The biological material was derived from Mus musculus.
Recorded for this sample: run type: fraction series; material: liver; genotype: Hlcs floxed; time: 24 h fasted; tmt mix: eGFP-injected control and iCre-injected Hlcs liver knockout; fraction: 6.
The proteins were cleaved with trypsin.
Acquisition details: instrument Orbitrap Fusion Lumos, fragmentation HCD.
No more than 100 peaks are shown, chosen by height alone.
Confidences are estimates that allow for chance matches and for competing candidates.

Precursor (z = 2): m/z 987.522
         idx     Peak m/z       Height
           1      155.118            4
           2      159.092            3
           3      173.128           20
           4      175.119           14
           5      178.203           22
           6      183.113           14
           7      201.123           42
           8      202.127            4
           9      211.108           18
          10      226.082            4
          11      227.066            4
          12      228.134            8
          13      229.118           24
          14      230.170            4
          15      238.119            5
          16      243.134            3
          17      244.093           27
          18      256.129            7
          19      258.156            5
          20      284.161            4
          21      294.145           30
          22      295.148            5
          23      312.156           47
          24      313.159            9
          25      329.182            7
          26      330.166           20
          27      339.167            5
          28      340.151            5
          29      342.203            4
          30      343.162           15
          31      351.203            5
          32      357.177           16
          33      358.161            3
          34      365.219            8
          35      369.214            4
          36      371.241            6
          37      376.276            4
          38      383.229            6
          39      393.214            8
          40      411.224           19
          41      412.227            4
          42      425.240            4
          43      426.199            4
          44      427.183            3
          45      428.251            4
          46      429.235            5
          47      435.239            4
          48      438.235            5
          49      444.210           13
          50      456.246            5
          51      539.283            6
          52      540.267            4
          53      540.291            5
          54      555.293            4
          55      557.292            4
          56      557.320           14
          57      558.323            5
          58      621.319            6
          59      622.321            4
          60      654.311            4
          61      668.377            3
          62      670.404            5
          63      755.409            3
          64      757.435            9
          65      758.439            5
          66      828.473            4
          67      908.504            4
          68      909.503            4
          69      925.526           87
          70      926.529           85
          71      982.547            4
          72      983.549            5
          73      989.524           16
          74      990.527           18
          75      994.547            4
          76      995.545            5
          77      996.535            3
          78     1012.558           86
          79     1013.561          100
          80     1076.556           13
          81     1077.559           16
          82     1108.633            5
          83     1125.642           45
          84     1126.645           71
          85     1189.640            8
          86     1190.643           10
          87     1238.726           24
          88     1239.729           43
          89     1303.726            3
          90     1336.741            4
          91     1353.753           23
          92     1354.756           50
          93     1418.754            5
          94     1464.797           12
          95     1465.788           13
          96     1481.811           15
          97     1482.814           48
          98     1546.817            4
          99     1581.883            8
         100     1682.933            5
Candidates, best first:
1. EVTVQDLLSPASIWLM(+15.99)R | 98%
Modifications: oxidation on M16; Elemental formula: C88H144N22O27S; Monoisotopic mass: 1973.0292 Da; Share of listed intensity explained: 64%; Order not shown by the fragments: E1-V2, D6-L7, P10-I13, L15-M16
Annotation: 159.092 imm. W, 175.119 y1, 201.123 a2, 202.127 a2 13C, 211.108 b2-18, 229.118 b2, 238.119 int SPA-18, 256.129 int SPA, 258.156 y2-64, 312.156 b3-18, 313.159 b3-18 13C, 329.182 int TVQ, 330.166 b3, 342.203 int DLL, 343.162 int VQD, 357.177 int QDL, 369.214 int LSPA, 371.241 y3-64, 411.224 b4-18, 412.227 b4-18 13C, 428.251 int VTVQ, 429.235 b4, 435.239 y3, 444.210 int TVQD, 456.246 int VQDL, 539.283 b5-18, 540.267 b5-17, 540.291 b5-18 13C, 555.293 int PASIW, 557.292 b5, 557.320 y4-64, 558.323 y4-64 13C, 621.319 y4, 622.321 y4 13C, 654.311 b6-18, 668.377 int PASIWL, 670.404 y5-64, 757.435 y6-64, 758.439 y6-64 13C, 828.473 y7-64, 925.526 y8-64, 926.529 y8-64 13C, 989.524 y8, 990.527 y8 13C, 1012.558 y9-64, 1013.561 y9-64 13C, 1076.556 y9, 1077.559 y9 13C, 1125.642 y10-64, 1189.640 y10, 1190.643 y10 13C, 1238.726 y11-64, 1353.753 y12-64, 1481.811 y13-64